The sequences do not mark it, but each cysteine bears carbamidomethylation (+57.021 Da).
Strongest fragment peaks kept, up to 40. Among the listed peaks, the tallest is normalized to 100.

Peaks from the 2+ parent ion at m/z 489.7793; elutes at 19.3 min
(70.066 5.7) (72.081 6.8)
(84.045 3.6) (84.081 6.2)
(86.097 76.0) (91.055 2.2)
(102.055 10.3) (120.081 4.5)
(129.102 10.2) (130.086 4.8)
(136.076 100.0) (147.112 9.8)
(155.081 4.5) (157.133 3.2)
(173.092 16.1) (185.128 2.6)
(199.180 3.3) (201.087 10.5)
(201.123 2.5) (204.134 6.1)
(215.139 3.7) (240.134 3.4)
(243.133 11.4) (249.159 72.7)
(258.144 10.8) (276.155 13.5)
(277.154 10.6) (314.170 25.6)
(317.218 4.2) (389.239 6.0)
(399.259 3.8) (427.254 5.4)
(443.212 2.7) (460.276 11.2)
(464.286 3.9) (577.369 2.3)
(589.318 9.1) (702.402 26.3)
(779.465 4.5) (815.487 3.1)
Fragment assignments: 147.112 -> y1; 276.155 -> y2; 389.239 -> y3; 460.276 -> y4; 589.318 -> y5; 702.402 -> y6; 815.487 -> y7; 277.154 -> b2; 129.102 -> y1-H2O; 130.086 -> y1-NH3; 258.144 -> y2-H2O; 249.159 -> a2; 157.133 -> int AI-CO; 173.092 -> int EA-CO; 185.128 -> int AI; 201.087 -> int EA; 215.139 -> int IE-CO; 243.133 -> int IE; 314.170 -> int IEA; 427.254 -> int IIEA; 443.212 -> int EAIE; 84.045 -> E-H2O immonium; 84.081 -> K-NH3 immonium; 86.097 -> L/I immonium; 102.055 -> E immonium; 136.076 -> Y immonium
Best match: YIIEAIEK
Reliability: 0.99
Lower-ranked matches: none found
PTMs: none | Formula: C46H75N9O14 | Calculated monoisotopic mass: 977.5433 Da | Cleavages seen: 7 of 7 | Source protein: Enolase (eno, F4LQU7) | Neutral mass: 977.544 Da

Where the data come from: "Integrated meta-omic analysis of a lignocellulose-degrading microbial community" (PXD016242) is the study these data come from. Sample conditions: organism: SEM1b microbial consortium (Ruminiclostridium thermocellum, Coprothermobacter proteolyticus, Methanothermobacter thermautotrophicus and others); material: cells from culture; medium: spruce cellulose medium; time: 18 h. Proteins were cut into peptides with trypsin. How were the spectra acquired? On Q Exactive, using HCD.